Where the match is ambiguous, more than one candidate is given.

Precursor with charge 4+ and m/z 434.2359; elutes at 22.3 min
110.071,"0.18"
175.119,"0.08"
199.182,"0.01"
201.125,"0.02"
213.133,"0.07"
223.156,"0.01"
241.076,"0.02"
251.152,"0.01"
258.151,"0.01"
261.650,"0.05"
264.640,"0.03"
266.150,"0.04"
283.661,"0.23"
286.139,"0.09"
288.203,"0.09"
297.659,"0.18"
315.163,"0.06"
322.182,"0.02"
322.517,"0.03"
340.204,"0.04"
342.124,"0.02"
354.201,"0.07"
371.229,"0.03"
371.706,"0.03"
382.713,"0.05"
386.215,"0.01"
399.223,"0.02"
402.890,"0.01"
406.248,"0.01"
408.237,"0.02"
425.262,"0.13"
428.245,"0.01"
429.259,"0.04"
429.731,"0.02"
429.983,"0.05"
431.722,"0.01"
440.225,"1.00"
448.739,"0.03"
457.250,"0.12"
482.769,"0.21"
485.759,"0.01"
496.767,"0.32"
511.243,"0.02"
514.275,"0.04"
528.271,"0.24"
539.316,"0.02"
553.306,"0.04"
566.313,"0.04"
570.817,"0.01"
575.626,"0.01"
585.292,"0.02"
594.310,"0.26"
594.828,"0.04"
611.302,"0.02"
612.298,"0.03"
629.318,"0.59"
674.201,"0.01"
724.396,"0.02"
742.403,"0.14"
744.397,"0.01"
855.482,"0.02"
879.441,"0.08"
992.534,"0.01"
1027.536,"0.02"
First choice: TRQAHIGDIITCHIR, very high
Formula: C73H124N26O21S; Mass error: -0.6 ppm; Share of listed intensity explained: 84%; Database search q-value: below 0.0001; Species: Akkermansia muciniphila; Residues the ladder does not order: T1-Q3
Fragment annotation:
b8++: 440.225
y5+: 629.318
b9++: 496.767
b5+: 594.310
y4+: 528.271
immonium H: 110.071
b5++: 297.659
y6+: 742.403
y3+: 425.262
b4+: 457.250
int. IGD: 286.139
y2+: 288.203
y1+: 175.119
b8+: 879.441
b6++: 354.201
y3++: 213.133
y5++: 315.163
b7++: 382.713
precursor-NH3++++: 429.983
y9++: 514.275
a4+: 429.259
b10++: 553.306
a5+: 566.313
b11-H2O++: 594.828
y4++: 264.640
y6++: 371.706
y5-NH3+: 612.298
y4-NH3+: 511.243
precursor-H2O++++: 429.731
y9+: 1027.536
y6-H2O+: 724.396
int. TCH: 342.124
y5-H2O+: 611.302
int. IGDI: 399.223
y3-NH3+: 408.237
int. CH: 241.076
y7+: 855.482
b9+: 992.534
y10++: 570.817
b11+++: 402.890
y8++: 485.759
y7++: 428.245
int. HI: 251.152
b3+: 386.215
int. HI-CO: 223.156

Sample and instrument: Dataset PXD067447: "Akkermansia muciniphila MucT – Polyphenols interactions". In terms of species, the sample is from Akkermansia muciniphila ATCC BAA-835. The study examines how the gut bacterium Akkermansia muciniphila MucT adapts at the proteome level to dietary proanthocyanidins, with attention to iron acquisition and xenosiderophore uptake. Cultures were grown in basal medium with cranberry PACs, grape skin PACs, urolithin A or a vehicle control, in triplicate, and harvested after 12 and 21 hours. The sample: strain: MucT (ATCC BAA-835); material: cells; medium: basal medium; treatment: vehicle control; time: 21 h. Proteolysis: trypsin. Instrument = Orbitrap Exploris 480; fragmentation = HCD.